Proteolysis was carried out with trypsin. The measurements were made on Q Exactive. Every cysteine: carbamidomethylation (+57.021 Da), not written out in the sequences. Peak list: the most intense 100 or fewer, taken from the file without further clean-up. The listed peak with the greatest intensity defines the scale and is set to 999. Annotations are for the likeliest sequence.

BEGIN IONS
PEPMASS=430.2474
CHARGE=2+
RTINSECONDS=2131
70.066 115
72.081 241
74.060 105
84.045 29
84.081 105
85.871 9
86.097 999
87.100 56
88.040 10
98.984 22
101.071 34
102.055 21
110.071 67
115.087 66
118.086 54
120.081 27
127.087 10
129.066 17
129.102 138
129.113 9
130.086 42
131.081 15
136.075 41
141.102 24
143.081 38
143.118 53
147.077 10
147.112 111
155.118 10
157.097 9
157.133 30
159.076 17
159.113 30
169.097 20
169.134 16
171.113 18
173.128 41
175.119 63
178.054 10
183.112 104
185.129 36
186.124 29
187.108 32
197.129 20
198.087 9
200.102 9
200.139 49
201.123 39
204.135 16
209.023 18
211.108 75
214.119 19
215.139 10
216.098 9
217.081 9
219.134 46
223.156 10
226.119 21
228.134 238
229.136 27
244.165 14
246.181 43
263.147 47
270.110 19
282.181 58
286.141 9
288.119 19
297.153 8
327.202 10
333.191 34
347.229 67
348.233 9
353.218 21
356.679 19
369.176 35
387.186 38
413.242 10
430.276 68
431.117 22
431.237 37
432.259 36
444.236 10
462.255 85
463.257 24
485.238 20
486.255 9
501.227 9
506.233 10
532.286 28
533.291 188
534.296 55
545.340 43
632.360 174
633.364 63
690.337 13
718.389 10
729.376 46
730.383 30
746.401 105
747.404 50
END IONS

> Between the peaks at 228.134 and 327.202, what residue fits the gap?
Gap 99.068: valine (V), residue mass 99.068.

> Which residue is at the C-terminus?
K (lysine).

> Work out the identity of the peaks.
m/z 147.112: y1 +K
m/z 246.181: y2 +V
m/z 347.229: y3 +T
m/z 462.255: y4 +D
m/z 533.291: y5 +A
m/z 632.360: y6 +V
m/z 746.401: y7 +N
m/z 228.134: b2 +LN
m/z 327.202: b3 +V
m/z 129.102: y1-H2O
m/z 130.086: y1-NH3
m/z 729.376: y7-NH3
m/z 211.108: b2-NH3
m/z 200.139: a2
m/z 143.118: internal VA-CO
m/z 171.113: internal VA
m/z 173.128: internal TV-CO
m/z 183.112: internal TV-H2O
m/z 186.124: internal NV-CO
m/z 201.123: internal TV
m/z 214.119: internal NV
m/z 217.081: internal DT
m/z 270.110: internal ADT-H2O
m/z 286.141: internal VAD
m/z 288.119: internal ADT
m/z 387.186: internal VADT
m/z 72.081: imm V
m/z 74.060: imm T
m/z 84.081: imm K-NH3
m/z 86.097: imm L/I
m/z 88.040: imm D
m/z 87.100: imm L/I isotope
m/z 229.136: b2 isotope
m/z 348.233: y3 isotope
m/z 463.257: y4 isotope
m/z 534.296: y5 isotope
m/z 633.364: y6 isotope
m/z 730.383: y7-NH3 isotope
m/z 747.404: y7 isotope

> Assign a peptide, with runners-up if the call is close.
LNVADTVK - secure, 99%

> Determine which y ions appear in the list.
y1, y2, y3, y4, y5, y6 and y7.